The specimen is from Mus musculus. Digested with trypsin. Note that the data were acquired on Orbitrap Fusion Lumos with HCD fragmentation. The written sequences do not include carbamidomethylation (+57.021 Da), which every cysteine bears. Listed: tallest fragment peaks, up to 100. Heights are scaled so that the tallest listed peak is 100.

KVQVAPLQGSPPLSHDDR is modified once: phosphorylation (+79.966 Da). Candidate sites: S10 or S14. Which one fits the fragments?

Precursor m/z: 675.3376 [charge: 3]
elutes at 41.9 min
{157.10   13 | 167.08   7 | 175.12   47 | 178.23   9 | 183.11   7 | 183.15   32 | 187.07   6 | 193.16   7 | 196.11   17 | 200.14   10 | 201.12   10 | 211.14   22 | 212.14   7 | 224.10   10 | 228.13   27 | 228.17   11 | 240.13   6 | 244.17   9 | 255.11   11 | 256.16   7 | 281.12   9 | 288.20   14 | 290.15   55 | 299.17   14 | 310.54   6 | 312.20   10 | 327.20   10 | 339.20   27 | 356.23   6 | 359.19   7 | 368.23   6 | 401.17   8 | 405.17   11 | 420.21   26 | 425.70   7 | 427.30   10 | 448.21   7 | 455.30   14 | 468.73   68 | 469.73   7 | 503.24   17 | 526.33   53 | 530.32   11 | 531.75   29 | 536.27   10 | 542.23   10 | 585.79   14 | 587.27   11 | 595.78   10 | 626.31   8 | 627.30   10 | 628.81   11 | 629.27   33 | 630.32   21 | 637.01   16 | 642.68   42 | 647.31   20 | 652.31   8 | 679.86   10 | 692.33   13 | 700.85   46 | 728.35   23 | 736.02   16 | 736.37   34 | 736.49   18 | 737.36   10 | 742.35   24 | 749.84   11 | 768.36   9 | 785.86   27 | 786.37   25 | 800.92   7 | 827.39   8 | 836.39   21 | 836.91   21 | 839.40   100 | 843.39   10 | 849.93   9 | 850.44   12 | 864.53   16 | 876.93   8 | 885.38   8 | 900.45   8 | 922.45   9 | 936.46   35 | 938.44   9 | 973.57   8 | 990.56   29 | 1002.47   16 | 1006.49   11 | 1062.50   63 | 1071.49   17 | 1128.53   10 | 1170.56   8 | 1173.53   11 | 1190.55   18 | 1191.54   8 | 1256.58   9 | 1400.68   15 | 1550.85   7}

So it is S10: KVQVAPLQGS[Phospho]PPLSHDDR. Take y8++ at 468.73, y7+ at 839.40 and y8+ at 936.46: this evidence fits S10 and not S14.

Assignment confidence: near certain
Fragment assignments: y1+ at 175.12, int(LS-H2O) at 183.11, int(VQ-CO) at 200.14, int(LS) at 201.12, b2-NH3+ at 211.14, int(VQ) at 228.13, b2+ at 228.17, y2+ at 290.15, int(QVA) at 299.17, b6++ at 312.20, int(VQV) at 327.20, b3-NH3+ at 339.20, b3+ at 356.23, y3+ at 405.17, y7++ at 420.21, a4+ at 427.30, b4+ at 455.30, y8++ at 468.73, y9-H3PO4++ at 503.24, b5+ at 526.33, y10-H3PO4++ at 531.75, b10-NH3++ at 536.27, y4+ at 542.23, y11-H3PO4++ at 595.78, y5+ at 629.27, p-H3PO4+++ at 642.68, int(PPLSHD) at 647.31, y12-H3PO4++ at 652.31, y13-H3PO4++ at 700.85, y14-H3PO4++ at 736.37, y6+ at 742.35, y13++ at 749.84, y7+ at 839.40, y16-H3PO4++ at 849.93, b8+ at 864.53, y8+ at 936.46, b10-H3PO4+ at 990.56, y10-H3PO4+ at 1062.50, y11-H3PO4+ at 1190.55, y13-H3PO4+ at 1400.68